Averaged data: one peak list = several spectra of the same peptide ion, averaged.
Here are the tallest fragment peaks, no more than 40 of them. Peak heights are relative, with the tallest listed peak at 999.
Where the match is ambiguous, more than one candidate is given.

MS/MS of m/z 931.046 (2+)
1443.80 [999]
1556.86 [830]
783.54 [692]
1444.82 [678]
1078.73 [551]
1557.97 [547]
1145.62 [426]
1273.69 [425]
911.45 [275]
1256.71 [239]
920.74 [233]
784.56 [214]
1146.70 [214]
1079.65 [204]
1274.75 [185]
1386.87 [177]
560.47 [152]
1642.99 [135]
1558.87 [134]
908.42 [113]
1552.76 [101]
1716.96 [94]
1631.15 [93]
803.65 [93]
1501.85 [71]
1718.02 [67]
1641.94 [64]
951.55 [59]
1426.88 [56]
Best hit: [iTRAQ8plex]-LGIQSFQPILVEGR
Probability: 0.99
Theoretical neutral mass: 1860.0776 Da
Intensity explained: 69%
Backbone bonds with an ion: 7 of 13
Protein match: DNA-directed RNA polymerase subunit beta' (rpoC1, P56763)
Location: 461-474
Species: Arabidopsis thaliana
Order not shown by the fragments: P8-R14
Fragment annotation:
- 783.54: y7
- 911.45: y8
- 1145.62: y10
- 1273.69: y11
- 1386.87: y12
- 1443.80: y13
- 803.65: b5
- 1078.73: b7
- 1256.71: y11-NH3
- 1426.88: y13-NH3
- 560.47: a3
- 784.56: y7 M+1
- 1079.65: b7 M+1
- 1146.70: y10 M+1
- 1274.75: y11 M+1
- 1444.82: y13 M+1

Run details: Organism(s): Arabidopsis thaliana. Frag. method: CID. Fragment masses are of low resolution, good to about 0.5 m/z.